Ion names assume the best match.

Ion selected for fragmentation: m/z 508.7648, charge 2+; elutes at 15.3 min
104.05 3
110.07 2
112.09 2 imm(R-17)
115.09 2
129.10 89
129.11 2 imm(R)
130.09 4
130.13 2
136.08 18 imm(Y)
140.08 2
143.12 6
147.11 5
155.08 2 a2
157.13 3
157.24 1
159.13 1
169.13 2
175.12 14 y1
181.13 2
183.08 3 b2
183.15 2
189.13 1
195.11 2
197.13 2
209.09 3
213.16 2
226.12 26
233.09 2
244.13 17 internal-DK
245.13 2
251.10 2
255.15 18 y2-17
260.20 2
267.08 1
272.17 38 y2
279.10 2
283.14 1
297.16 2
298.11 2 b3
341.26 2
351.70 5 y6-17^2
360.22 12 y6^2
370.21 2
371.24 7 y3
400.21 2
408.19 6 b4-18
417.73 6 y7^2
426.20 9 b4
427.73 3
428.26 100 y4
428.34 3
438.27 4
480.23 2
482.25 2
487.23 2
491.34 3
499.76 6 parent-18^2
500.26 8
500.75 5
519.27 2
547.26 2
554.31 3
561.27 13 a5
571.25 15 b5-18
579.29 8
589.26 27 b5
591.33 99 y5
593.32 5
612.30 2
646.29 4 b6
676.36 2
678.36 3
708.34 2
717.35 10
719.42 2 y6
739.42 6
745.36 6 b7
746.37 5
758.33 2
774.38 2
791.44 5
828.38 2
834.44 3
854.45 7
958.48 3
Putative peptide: [-17.0265]-QADKYGVPR
Conf.: very high
Could also be: none close
Modified residues: cyclisation to pyroglutamate on the N-terminus; Elemental formula: C45H69N13O14; Precursor error: +6.2 ppm; Share of listed intensity explained: 60%; Cleavages seen: 7 of 8; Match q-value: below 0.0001

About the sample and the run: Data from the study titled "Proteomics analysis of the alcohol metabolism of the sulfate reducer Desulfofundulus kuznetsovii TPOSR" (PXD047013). Species sampled: Desulfofundulus sp. TPOSR. Recorded for this sample: strain: TPOSR (DSM 110707); genome: GCF_011393055.1; material: cells; treatment: lactate (20 mM) as electron donor; time: mid-exponential phase. The enzyme used for digestion was trypsin. Acquisition details: instrument Orbitrap Exploris 480, fragmentation HCD.